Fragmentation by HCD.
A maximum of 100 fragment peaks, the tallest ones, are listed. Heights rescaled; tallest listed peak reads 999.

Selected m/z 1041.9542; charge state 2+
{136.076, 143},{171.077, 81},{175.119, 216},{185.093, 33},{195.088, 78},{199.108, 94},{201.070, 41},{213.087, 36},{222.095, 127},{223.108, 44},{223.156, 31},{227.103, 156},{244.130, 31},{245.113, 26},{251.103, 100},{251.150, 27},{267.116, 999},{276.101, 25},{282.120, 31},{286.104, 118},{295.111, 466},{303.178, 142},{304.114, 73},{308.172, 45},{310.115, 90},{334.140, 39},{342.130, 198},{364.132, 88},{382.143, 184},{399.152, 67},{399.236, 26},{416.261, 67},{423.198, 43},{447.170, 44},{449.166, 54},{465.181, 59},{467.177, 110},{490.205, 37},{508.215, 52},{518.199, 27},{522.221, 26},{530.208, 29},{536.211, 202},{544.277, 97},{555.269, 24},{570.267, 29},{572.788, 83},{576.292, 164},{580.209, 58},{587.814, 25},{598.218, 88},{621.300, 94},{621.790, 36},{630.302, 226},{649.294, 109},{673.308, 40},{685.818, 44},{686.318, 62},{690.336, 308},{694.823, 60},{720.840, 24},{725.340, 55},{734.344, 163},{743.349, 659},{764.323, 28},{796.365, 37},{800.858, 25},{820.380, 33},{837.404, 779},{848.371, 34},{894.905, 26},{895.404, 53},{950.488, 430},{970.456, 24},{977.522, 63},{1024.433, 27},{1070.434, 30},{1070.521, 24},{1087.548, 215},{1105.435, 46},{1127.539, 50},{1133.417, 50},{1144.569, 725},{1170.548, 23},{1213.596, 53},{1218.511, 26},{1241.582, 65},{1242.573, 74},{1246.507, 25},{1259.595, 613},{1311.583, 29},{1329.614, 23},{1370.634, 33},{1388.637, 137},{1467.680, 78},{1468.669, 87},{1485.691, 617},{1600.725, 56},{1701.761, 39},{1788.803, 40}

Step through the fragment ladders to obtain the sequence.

A neutral mass of 2081.894 Da follows from the precursor at m/z 1041.9542 with charge 2+.

The y ions, taken from the C-terminus, build up from water plus a proton (19.018):
y1 175.119: +156.101 = R
y2 303.178: +128.059 = Q
y3 416.261: +113.083 = L/I
y4 576.292: +160.031 = C(+57.02)
y5 690.336: +114.044 = N
y6 837.404: +147.068 = F
y7 950.488: +113.084 = L/I
y8 1087.548: +137.060 = H
y9 1144.569: +57.021 = G
y10 1259.595: +115.026 = maybe D
y11 1388.637: +129.042 = E
y12 1485.691: +97.054 = P
y13 1600.725: +115.034 = D
y14 1701.761: +101.036 = T
y15 1788.803: +87.042 = S
The whole peptide (MH+) lies 294.10 above the last y ion, matching a gap (could be F + M(+15.99), or M + Y, in either order)

Series: b; read from: N-terminus; start: a proton (1.007):
b2 295.111: +294.104 = a gap (could be F + M(+15.99), or M + Y, in either order)
b3 382.143: +87.032 = S
b5 598.218: +216.075 = a gap (could be D + T, or E + S, in either order)
b ion 1133.417: +535.199 = an open gap
b ion 1246.507: +113.090 = L/I

Reading, N- to C-terminus: [gap 294.104]STDPE[gap 115.026]GHLFNC(cam)LQR (unresolved stretches are given as masses). I and L are not distinguished.

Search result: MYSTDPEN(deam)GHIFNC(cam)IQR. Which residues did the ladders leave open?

- MY: calculated 294.104, observed 294.104
- N(deam): calculated 115.027, observed 115.026
Total: 2081.894 Da calculated, 2081.894 Da from the precursor.

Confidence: near certain, 99%
Fragment matches:
imm. Y 136.076
y1+ 175.119
int(DP-CO) 185.093
int(GH) 195.088
int(PE-CO) 199.108
int(DP) 213.087
int(YS-CO) 223.108
int(HI-CO) 223.156
int(PE) 227.103
int(YS) 251.103
int(HI) 251.150
a2+ 267.116
int(STD-H2O) 286.104
b2+ 295.111
y2+ 303.178
int(STD) 304.114
int(GHI) 308.172
int(N(deam)GH) 310.115
int(DPE) 342.130
b3-H2O+ 364.132
b3+ 382.143
int(PEN(deam)G) 399.152
y3-NH3+ 399.236
y3+ 416.261
int(N(deam)GHI) 423.198
b4-H2O+ 465.181
int(YSTD) 467.177
int(PEN(deam)GH) 536.211
y8++ 544.277
y9++ 572.788
y4+ 576.292
b5-H2O+ 580.209
b5+ 598.218
y10-NH3++ 621.790
y10++ 630.302
int(PEN(deam)GHI) 649.294
y5-NH3+ 673.308
y11-H2O++ 685.818
y11-H2O++ 13C 686.318
y5+ 690.336
y11++ 694.823
y12-H2O++ 734.344
y12++ 743.349
y13++ 800.858
y6-NH3+ 820.380
y6+ 837.404
y15++ 894.905
y15++ 13C 895.404
y7+ 950.488
y8-NH3+ 1070.521
y8+ 1087.548
y9-NH3+ 1127.539
b10+ 1133.417
y9+ 1144.569
a11+ 1218.511
y10-NH3+ 1242.573
b11+ 1246.507
y10+ 1259.595
y11-H2O+ 1370.634
y11+ 1388.637
y12-H2O+ 1467.680
y12-NH3+ 1468.669
y12+ 1485.691
y13+ 1600.725
y14+ 1701.761
y15+ 1788.803